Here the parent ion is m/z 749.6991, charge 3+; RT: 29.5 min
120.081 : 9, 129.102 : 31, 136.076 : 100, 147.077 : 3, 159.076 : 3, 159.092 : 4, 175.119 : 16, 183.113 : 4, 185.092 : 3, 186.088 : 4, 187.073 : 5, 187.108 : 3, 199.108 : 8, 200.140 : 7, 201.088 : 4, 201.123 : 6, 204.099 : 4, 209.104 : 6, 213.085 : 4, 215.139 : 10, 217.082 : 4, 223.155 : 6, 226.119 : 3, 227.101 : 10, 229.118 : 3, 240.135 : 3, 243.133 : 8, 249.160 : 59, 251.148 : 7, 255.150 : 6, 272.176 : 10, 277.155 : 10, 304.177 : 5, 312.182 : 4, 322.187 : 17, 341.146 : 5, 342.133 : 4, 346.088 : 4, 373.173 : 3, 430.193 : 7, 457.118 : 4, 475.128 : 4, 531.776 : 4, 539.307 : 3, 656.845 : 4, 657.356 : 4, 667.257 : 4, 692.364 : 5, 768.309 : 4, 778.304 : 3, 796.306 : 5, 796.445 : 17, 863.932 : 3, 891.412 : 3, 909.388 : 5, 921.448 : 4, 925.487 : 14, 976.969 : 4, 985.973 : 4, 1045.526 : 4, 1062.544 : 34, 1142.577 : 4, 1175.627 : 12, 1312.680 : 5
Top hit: YLEDDDIAHIHEGSLNIHR, probability 99%
Modifications: none | Chemical formula: C97H147N29O33 | Precursor error: +1.7 ppm | Backbone bonds with an ion: 12 of 18 | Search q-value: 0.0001 | Termini: one end was not made by the enzyme | Residues the ladder does not order: Y1-L2, D5-I7, G13-L15, N16-I17
Labelled peaks:
175.119	y1+
312.182	y2+
539.307	y4+
796.445	y7+
925.487	y8+
1062.544	y9+
531.776	y9++
1175.627	y10+
1312.680	y11+
656.845	y11++
692.364	y12++
863.932	y15++
921.448	y16++
985.973	y17++
277.155	b2+
1045.526	y9-NH3+
976.969	y17-H2O++
249.160	a2+
159.076	int EG-CO
183.113	int SL-H2O
187.073	int EG
201.123	int SL
209.104	int AH
215.139	int LE-CO
223.155	int HI-CO
229.118	int DI
243.133	int LE
251.148	int HI
322.187	int IAH
346.088	int DDD
475.128	int EDDD
136.076	imm(Y)

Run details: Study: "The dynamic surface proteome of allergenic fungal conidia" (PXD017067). Experimental condition: organism: Alternaria alternata; material: resting conidia. Digestion enzyme: trypsin. These spectra were measured on Q Exactive.